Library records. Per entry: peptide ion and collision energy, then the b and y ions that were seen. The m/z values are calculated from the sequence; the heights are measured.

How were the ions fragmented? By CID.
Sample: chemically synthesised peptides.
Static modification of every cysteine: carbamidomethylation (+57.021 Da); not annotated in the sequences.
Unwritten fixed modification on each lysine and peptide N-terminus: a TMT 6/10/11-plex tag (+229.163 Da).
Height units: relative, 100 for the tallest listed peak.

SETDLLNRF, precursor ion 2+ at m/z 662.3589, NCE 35
(317.202,20) <b1>
(322.187,8) <y2>
(436.230,12) <y3>
(446.245,64) <b2>
(547.292,44) <b3>
(549.314,12) <y4>
(579.819,100) <b8^2+>
(775.404,76) <b5>
(777.425,12) <y6>
(878.473,40) <y7>
(888.488,64) <b6>
(1002.531,28) <b7>
(1007.516,16) <y8>

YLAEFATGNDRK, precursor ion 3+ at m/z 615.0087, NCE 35
(188.642,2) <y1^2+>
(266.692,65) <y2^2+>
(324.206,4) <y3^2+>
(376.276,29) <y1>
(393.234,27) <b1>
(409.738,4) <y5^2+>
(460.262,8) <y6^2+>
(495.780,10) <y7^2+>
(506.318,20) <b2>
(532.377,12) <y2>
(569.314,100) <y8^2+>
(577.355,18) <b3>
(633.836,10) <y9^2+>
(647.404,2) <y3>
(669.354,25) <y10^2+>
(706.397,75) <b4>
(725.896,75) <y11^2+>
(734.375,14) <b11^2+>
(818.468,4) <y5>
(853.466,22) <b5>
(919.516,6) <y6>
(924.503,22) <b6>
(990.553,4) <y7>
(1025.551,6) <b7>
(1082.572,2) <b8>
(1137.621,2) <y8>
(1196.615,2) <b9>
(1311.642,22) <b10>

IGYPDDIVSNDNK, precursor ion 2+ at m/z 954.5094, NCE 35
(343.254,16) <b1>
(376.276,8) <y1>
(400.276,25) <b2>
(490.319,73) <y2>
(563.339,59) <b3>
(605.346,7) <y3>
(660.392,1) <b4>
(673.344,3) <y10^2+>
(719.389,8) <y4>
(775.419,67) <b5>
(783.386,1) <y12^2+>
(806.421,36) <y5>
(890.446,100) <b6>
(905.489,21) <y6>
(1003.530,14) <b7>
(1018.573,72) <y7>
(1102.598,19) <b8>
(1133.600,55) <y8>
(1189.630,4) <b9>
(1248.627,4) <y9>
(1303.673,4) <b10>
(1345.680,76) <y10>
(1418.700,59) <b11>
(1508.743,7) <y11>
(1532.743,5) <b12>
(1565.765,24) <y12>

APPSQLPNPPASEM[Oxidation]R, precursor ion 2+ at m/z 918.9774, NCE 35
(301.207,12) <b1>
(322.154,2) <y2>
(398.260,1) <b2>
(495.313,4) <b3>
(582.345,1) <b4>
(706.319,1) <y6>
(710.403,7) <b5>
(720.351,1) <y13^2+>
(768.877,100) <y14^2+>
(803.372,13) <y7>
(823.488,20) <b6>
(1014.467,19) <y9>
(1034.583,18) <b8>
(1127.551,3) <y10>
(1299.726,2) <b11>
(1342.642,2) <y12>
(1439.695,2) <y13>
(1515.800,4) <b13>
(1536.748,19) <y14>
(1662.836,1) <b14>

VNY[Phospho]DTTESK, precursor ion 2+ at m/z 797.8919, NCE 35
(329.239,37) <b1>
(376.276,44) <y1>
(443.282,16) <b2>
(455.240,2) <y6^2+>
(463.308,100) <y2>
(592.350,35) <y3>
(633.776,6) <y8^2+>
(686.311,27) <b3>
(693.398,30) <y4>
(801.338,19) <b4>
(902.386,10) <b5>
(909.473,17) <y6>
(1003.434,7) <b6>
(1132.476,52) <b7>
(1152.502,15) <y7>
(1219.508,11) <b8>
(1266.545,54) <y8>

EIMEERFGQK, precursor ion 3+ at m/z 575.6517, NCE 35
(188.642,1) <y1^2+>
(354.716,1) <y4^2+>
(359.213,11) <b1>
(376.276,17) <y1>
(432.766,36) <y5^2+>
(472.297,11) <b2>
(497.288,100) <y6^2+>
(504.334,6) <y2>
(509.265,14) <b6^2+>
(561.356,22) <y3>
(603.337,16) <b3>
(611.310,2) <b8^2+>
(627.329,7) <y8^2+>
(675.340,9) <b9^2+>
(683.871,39) <y9^2+>
(708.424,22) <y4>
(732.380,62) <b4>
(861.423,11) <b5>
(993.568,1) <y6>

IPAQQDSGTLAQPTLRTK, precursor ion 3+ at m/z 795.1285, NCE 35
(343.254,11) <b1>
(472.808,2) <y6^2+>
(536.837,1) <y7^2+>
(572.356,2) <y8^2+>
(628.898,2) <y9^2+>
(639.403,2) <b4>
(707.933,2) <y11^2+>
(751.449,21) <y12^2+>
(767.461,2) <b5>
(808.962,2) <y13^2+>
(872.991,4) <y14^2+>
(882.488,6) <b6>
(937.021,1) <y15^2+>
(944.609,7) <y6>
(972.539,2) <y16^2+>
(1004.555,1) <b17^2+>
(1021.066,100) <y17^2+>
(1072.668,2) <y7>
(1143.705,2) <y8>
(1439.769,1) <b12>
(1501.890,1) <y12>

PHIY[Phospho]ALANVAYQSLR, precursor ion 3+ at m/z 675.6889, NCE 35
(288.203,6) <y2>
(289.187,2) <b3^2+>
(333.682,2) <y5^2+>
(375.235,13) <y3>
(410.701,6) <b4^2+>
(418.735,3) <y7^2+>
(446.220,43) <b5^2+>
(464.282,5) <b2>
(475.756,9) <y8^2+>
(502.762,33) <b6^2+>
(503.294,33) <y4>
(511.275,6) <y9^2+>
(538.281,40) <b7^2+>
(567.817,4) <y10^2+>
(577.366,7) <b3>
(595.302,100) <b8^2+>
(603.336,4) <y11^2+>
(644.836,96) <b9^2+>
(666.357,60) <y5>
(680.355,6) <b10^2+>
(724.850,2) <y12^2+>
(737.394,73) <y6>
(761.886,7) <b11^2+>
(781.392,2) <y13^2+>
(820.396,2) <b4>
(825.916,21) <b12^2+>
(836.462,13) <y7>
(849.922,1) <y14^2+>
(869.432,10) <b13^2+>
(891.433,7) <b5>
(925.974,5) <b14^2+>
(950.505,20) <y8>
(1004.517,10) <b6>
(1021.543,9) <y9>
(1075.554,7) <b7>
(1189.597,2) <b8>

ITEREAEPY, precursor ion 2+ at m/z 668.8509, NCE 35
(279.134,16) <y2>
(343.254,5) <b1>
(365.226,4) <b4^2+>
(429.748,8) <b5^2+>
(444.302,2) <b2>
(465.266,9) <b6^2+>
(529.788,100) <b7^2+>
(573.345,8) <b3>
(578.314,11) <b8^2+>
(764.357,7) <y6>
(893.400,2) <y7>
(929.525,3) <b6>
(994.448,13) <y8>
(1058.568,16) <b7>